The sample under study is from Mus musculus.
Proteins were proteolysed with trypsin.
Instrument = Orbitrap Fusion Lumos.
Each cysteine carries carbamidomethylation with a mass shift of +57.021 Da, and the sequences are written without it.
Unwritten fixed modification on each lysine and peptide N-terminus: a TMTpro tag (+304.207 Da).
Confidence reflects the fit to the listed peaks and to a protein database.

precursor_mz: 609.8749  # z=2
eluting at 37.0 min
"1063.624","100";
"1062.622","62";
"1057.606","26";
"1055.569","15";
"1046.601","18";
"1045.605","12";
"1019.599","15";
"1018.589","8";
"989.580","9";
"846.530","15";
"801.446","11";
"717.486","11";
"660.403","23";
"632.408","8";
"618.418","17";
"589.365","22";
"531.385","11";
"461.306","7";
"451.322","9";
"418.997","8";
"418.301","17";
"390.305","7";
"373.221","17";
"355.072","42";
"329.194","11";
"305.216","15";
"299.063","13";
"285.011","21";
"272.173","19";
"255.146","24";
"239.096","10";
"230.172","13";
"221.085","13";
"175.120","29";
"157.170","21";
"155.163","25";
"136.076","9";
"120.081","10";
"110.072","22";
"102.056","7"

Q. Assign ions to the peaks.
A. {"y1 +R": 175.120, "y2 +P": 272.173, "y3 +T": 373.221, "y7": 801.446, "b1 +L": 418.301, "b2 +L": 531.385, "b3 +S": 618.418, "b4 +V": 717.486, "b5 +E": 846.530, "y2-NH3": 255.146, "a1": 390.305, "imm E": 102.056, "tag ion": 305.216}

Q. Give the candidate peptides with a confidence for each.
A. LLSVETPR
How sure: very strong, 99%
Other contenders: nothing close